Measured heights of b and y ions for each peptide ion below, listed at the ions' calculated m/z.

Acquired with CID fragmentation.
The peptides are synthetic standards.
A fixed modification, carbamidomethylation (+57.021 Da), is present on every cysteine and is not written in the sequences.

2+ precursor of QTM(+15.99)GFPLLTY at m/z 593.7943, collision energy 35
m/z=182.081 | height=22 | annotation=y1 / m/z=283.129 | height=61 | annotation=y2 / m/z=377.149 | height=1 | annotation=b3 / m/z=396.213 | height=12 | annotation=y3 / m/z=434.170 | height=4 | annotation=b4 / m/z=509.297 | height=4 | annotation=y4 / m/z=581.239 | height=91 | annotation=b5 / m/z=606.350 | height=100 | annotation=y5 /
m/z=678.292 | height=4 | annotation=b6 / m/z=753.418 | height=3 | annotation=y6 / m/z=791.376 | height=26 | annotation=b7 / m/z=810.440 | height=2 | annotation=y7 / m/z=904.460 | height=84 | annotation=b8 / m/z=957.475 | height=1 | annotation=y8 / m/z=1005.507 | height=35 | annotation=b9

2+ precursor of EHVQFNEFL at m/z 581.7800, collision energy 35
m/z=267.109 | height=2 | annotation=b2 / m/z=279.170 | height=26 | annotation=y2 / m/z=366.177 | height=4 | annotation=b3 / m/z=378.177 | height=1 | annotation=b6^2+ / m/z=408.213 | height=4 | annotation=y3 / m/z=442.698 | height=13 | annotation=b7^2+ / m/z=494.236 | height=17 | annotation=b4 / m/z=516.233 | height=100 | annotation=b8^2+ /
m/z=522.256 | height=8 | annotation=y4 / m/z=641.304 | height=14 | annotation=b5 / m/z=669.324 | height=9 | annotation=y5 / m/z=755.347 | height=10 | annotation=b6 / m/z=797.383 | height=2 | annotation=y6 / m/z=884.390 | height=62 | annotation=b7 / m/z=896.451 | height=1 | annotation=y7 / m/z=1031.458 | height=23 | annotation=b8 /
m/z=1033.510 | height=1 | annotation=y8

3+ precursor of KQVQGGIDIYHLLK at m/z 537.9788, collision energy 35
m/z=187.144 | height=3 | annotation=y3^2+ / m/z=242.648 | height=3 | annotation=b4^2+ / m/z=255.674 | height=3 | annotation=y4^2+ / m/z=257.161 | height=2 | annotation=b2 / m/z=260.197 | height=8 | annotation=y2 / m/z=271.158 | height=2 | annotation=b5^2+ / m/z=337.205 | height=10 | annotation=y5^2+ / m/z=356.211 | height=11 | annotation=b7^2+ /
m/z=356.229 | height=11 | annotation=b3 / m/z=373.281 | height=21 | annotation=y3 / m/z=393.747 | height=39 | annotation=y6^2+ / m/z=413.725 | height=9 | annotation=b8^2+ / m/z=451.261 | height=31 | annotation=y7^2+ / m/z=484.288 | height=16 | annotation=b4 / m/z=507.803 | height=12 | annotation=y8^2+ / m/z=510.340 | height=100 | annotation=y4 /
m/z=564.824 | height=15 | annotation=y10^2+ / m/z=598.331 | height=48 | annotation=b6 / m/z=620.328 | height=35 | annotation=b11^2+ / m/z=628.854 | height=12 | annotation=y11^2+ / m/z=673.403 | height=79 | annotation=y5 / m/z=676.870 | height=35 | annotation=b12^2+ / m/z=678.388 | height=22 | annotation=y12^2+ / m/z=711.415 | height=44 | annotation=b7 /
m/z=733.412 | height=84 | annotation=b13^2+ / m/z=742.417 | height=56 | annotation=y13^2+ / m/z=786.487 | height=22 | annotation=y6 / m/z=826.442 | height=47 | annotation=b8 / m/z=901.514 | height=45 | annotation=y7 / m/z=939.526 | height=11 | annotation=b9 / m/z=1014.598 | height=3 | annotation=y8 / m/z=1071.620 | height=1 | annotation=y9 /
m/z=1102.589 | height=2 | annotation=b10 / m/z=1128.641 | height=5 | annotation=y10 / m/z=1239.648 | height=1 | annotation=b11 / m/z=1256.700 | height=1 | annotation=y11